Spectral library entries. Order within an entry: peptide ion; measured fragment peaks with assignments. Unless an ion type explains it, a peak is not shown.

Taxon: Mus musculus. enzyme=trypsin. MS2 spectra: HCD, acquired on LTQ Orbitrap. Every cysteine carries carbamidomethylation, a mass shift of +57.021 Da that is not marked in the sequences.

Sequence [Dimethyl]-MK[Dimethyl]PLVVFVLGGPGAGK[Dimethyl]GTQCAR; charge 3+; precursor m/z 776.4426
120.081 : 9 <imm(F)>
132.084 : 100 <a1>
175.119 : 11 <y1>
183.149 : 12 <int(PL-CO)>
211.144 : 26 <int(PL)>
247.144 : 8 <int(VF)>
310.213 : 28 <int(PLV)>
346.214 : 10 <int(VVF)>
409.282 : 13 <int(PLVV)>
466.337 : 9 <int(K[Dimethyl]PLV)>
526.343 : 10 <b4>
556.350 : 16 <int(PLVVF)>
565.791 : 18 <y11²⁺>
594.300 : 15 <y12²⁺>
622.813 : 18 <y13²⁺>
625.413 : 17 <b5>
679.355 : 16 <y14²⁺>
692.317 : 15 <y6>
724.480 : 23 <b6>
802.424 : 10 <y16²⁺>
851.957 : 9 <y17²⁺>
871.550 : 24 <b7>
905.463 : 19 <y8>
970.618 : 10 <b8>
1006.560 : 16 <y20²⁺>
1076.119 : 8 <y21-NH3²⁺>
1084.625 : 29 <y21²⁺>
1130.575 : 27 <y11>
1187.594 : 21 <y12>
1227.594 : 10 <y13-NH3>
1244.619 : 68 <y13>
1357.703 : 43 <y14>
1456.769 : 20 <y15>
1603.837 : 19 <y16>
1702.916 : 11 <y17>
Certainty: 0.90

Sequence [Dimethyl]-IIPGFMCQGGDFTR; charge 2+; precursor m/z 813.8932
114.128 : 100 <a1>
120.080 : 2 <imm(F)>
155.081 : 6 <int(PG)>
175.119 : 5 <y1>
227.211 : 2 <a2>
255.205 : 2 <b2>
276.166 : 1 <y2>
289.096 : 2 <int(CQ)>
292.079 : 1 <int(MC)>
302.150 : 7 <int(PGF)>
423.235 : 15 <y3>
433.188 : 1 <int(PGFM)>
521.240 : 1 <y4-NH3>
593.218 : 1 <int(PGFMC)>
595.282 : 2 <y5>
652.307 : 7 <y6>
686.792 : 1 <y12²⁺>
721.279 : 1 <int(PGFMCQ)>
763.336 : 2 <y7-NH3>
780.368 : 4 <y7>
923.375 : 1 <y8-NH3>
940.398 : 8 <y8>
1071.433 : 7 <y9>
1218.503 : 3 <y10>
1275.527 : 8 <y11>
1354.560 : 2 <y12-H2O>
1355.542 : 3 <y12-NH3>
1372.578 : 46 <y12>
1485.661 : 27 <y13>
Certainty: 0.90